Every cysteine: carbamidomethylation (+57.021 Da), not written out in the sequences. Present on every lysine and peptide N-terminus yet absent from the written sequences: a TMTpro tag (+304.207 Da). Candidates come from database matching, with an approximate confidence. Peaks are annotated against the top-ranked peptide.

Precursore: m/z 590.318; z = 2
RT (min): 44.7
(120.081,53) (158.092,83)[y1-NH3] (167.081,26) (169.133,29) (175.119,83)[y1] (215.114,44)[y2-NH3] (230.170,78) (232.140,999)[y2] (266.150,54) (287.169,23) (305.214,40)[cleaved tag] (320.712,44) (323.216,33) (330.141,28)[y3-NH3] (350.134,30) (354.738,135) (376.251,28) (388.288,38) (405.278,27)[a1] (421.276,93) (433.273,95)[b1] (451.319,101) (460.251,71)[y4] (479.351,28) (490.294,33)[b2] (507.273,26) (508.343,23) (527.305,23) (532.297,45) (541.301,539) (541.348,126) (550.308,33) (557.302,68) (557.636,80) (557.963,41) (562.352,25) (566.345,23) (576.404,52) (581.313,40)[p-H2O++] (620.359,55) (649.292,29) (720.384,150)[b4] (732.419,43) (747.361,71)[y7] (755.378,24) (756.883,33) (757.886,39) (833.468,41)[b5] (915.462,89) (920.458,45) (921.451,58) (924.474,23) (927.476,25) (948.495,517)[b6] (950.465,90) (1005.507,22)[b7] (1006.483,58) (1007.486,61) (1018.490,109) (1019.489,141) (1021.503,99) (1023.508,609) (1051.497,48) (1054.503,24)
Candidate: QGTEIDGR - 99%
Matched intensity: 39% | Bond coverage: 6 of 7 | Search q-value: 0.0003 | Taxon: Homo sapiens | Neutral mass: 1178.621 Da | Order not fixed by the main ion series: T3-E4

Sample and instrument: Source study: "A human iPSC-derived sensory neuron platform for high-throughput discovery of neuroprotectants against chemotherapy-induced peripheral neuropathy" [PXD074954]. Source species: Homo sapiens. Proteins were digested with trypsin. The fragmentation method was HCD, and the measurements were made on Orbitrap Ascend.